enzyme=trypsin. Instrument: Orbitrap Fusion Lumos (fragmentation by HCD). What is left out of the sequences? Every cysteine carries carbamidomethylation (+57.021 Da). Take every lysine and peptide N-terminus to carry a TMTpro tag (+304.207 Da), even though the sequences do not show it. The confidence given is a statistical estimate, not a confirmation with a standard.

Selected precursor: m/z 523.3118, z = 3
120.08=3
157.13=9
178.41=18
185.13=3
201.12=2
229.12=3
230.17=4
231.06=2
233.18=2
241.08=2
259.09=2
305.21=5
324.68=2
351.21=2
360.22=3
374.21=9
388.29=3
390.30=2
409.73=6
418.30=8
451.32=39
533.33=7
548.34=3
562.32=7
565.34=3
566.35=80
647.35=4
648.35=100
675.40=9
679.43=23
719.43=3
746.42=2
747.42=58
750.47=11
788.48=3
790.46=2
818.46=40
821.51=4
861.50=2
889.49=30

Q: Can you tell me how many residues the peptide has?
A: 9 residues long.

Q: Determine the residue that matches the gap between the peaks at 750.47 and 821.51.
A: The observed gap, 71.04, agrees with the residue mass of alanine (A), 71.04.

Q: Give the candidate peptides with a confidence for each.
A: IDDVAALDK
Confidence in the match: almost certain
Other contenders: n/a

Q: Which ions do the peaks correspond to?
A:
451.32	y1 +K
566.35	y2 +D
679.43	y3 +L
750.47	y4 +A
821.51	y5 +A
418.30	b1 +I
533.33	b2 +D
648.35	b3 +D
747.42	b4 +V
818.46	b5 +A
889.49	b6 +A
548.34	y2-H2O
390.30	a1
719.43	a4
790.46	a5
861.50	a6
157.13	internal-AL-CO
185.13	internal-AL
201.12	internal-LD-CO
229.12	internal-LD
231.06	internal-DD
305.21	whole tag

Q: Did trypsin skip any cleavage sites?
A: No, none.

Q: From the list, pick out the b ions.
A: b1, b2, b3, b4, b5 and b6.

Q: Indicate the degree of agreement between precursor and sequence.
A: The error is +1.4 ppm relative to the theoretical m/z of 523.3111.